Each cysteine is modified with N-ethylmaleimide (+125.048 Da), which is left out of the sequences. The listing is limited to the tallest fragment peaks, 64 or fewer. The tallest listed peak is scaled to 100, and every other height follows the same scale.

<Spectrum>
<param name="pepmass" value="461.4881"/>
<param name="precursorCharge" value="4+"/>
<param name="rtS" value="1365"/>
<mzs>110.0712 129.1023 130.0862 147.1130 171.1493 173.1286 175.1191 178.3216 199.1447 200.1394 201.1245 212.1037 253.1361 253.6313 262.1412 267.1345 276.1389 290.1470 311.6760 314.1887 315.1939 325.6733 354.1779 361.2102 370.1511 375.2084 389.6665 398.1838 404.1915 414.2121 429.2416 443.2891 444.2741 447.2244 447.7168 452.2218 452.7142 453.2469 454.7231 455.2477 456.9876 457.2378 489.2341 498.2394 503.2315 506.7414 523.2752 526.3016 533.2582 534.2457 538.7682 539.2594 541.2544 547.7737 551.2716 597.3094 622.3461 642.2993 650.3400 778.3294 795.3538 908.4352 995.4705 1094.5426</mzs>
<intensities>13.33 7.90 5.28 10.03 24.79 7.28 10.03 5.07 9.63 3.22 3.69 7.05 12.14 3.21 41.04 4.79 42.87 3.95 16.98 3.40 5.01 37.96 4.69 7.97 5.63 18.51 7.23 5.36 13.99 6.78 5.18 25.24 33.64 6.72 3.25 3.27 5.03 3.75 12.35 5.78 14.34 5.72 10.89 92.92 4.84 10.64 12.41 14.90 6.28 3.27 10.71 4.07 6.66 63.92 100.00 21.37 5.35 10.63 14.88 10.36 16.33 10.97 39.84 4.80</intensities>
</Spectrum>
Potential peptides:
- ERQHVVVSLH(+15.99)THNDR | 90%
Mods: oxidation on H10
Theoretical neutral mass: 1841.9245 Da
Precursor error: -0.6 ppm
Bond coverage: 12 of 14
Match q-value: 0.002
Precursor neutral mass: 1841.923 Da
Order not fixed by the main ion series: E1-Q3
Matched peaks: {"551.2716": "b4", "498.2394": "y8^2", "547.7737": "y9^2", "276.1389": "b4^2", "995.4705": "y8", "325.6733": "b5^2", "171.1493": "VV-CO internal", "597.3094": "y10^2", "375.2084": "b6^2", "795.3538": "y6", "650.3400": "b5", "456.9876": "precursor-H2O^4", "404.1915": "y3", "110.0712": "imm(H)", "523.2752": "a4", "454.7231": "y7^2", "908.4352": "y7", "489.2341": "y8-H2O^2", "538.7682": "y9-H2O^2", "642.2993": "y5", "778.3294": "y6-NH3", "175.1191": "y1", "199.1447": "VV internal", "173.1286": "SL-CO internal", "389.6665": "y6-NH3^2", "414.2121": "b3", "541.2544": "y4", "533.2582": "b4-H2O", "457.2378": "precursor-NH3^4", "398.1838": "y6^2", "622.3461": "a5", "1094.5426": "y9", "267.1345": "b4-H2O^2", "354.1779": "SLH(+15.99) internal", "539.2594": "y9-NH3^2", "290.1470": "y2", "453.2469": "VSLH(+15.99) internal", "201.1245": "SL internal", "534.2457": "b4-NH3"}

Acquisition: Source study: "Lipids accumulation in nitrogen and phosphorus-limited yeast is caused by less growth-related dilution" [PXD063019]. Species listed for the study: Yarrowia lipolytica and Rhodotorula toruloides. Proteins were cut into peptides with trypsin. Fragmented using HCD.